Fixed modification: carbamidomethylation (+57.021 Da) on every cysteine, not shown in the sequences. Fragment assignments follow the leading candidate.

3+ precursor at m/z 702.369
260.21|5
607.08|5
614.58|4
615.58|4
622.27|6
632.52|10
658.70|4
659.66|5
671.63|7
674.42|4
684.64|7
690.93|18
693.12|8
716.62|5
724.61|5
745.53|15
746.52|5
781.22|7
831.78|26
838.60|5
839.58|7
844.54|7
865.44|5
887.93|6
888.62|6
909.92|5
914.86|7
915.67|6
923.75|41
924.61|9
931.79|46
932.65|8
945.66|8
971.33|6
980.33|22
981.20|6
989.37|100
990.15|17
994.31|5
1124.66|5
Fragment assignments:
m/z 989.37: y17 2+
m/z 931.79: y16 2+
m/z 923.75: b16 2+
m/z 831.78: y14 2+
m/z 980.33: b17 2+ or y17-H2O 2+
m/z 745.53: y6
m/z 632.52: y5
m/z 945.66: y8
m/z 844.54: y7
m/z 887.93: y15 2+
m/z 746.52: y6 13C
m/z 716.62: y12 2+
m/z 260.21: y2
m/z 674.42: b6
Peptide candidates:
* KDSLTEDEELTVLSRELK - 99%
Modified residues: none
Matched intensity: 63%
Bonds covered: 10 of 17
Protein: Uncharacterized protein YqeY (yqeY, P54464)
Residues the ladder does not order: T5-E6, D7-L10, S14-E16, L17-K18

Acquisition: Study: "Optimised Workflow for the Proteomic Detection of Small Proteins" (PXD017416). Taxonomy: Bacillus subtilis subsp. subtilis str. 168. Sample details: strain: 168 trp+; material: cells (intracellular proteins); extract: Lys-C digest; method: LTQ Orbitrap Elite, CID. Note that fragmentation was by CID. Expect fragment mass errors of up to 0.5 m/z.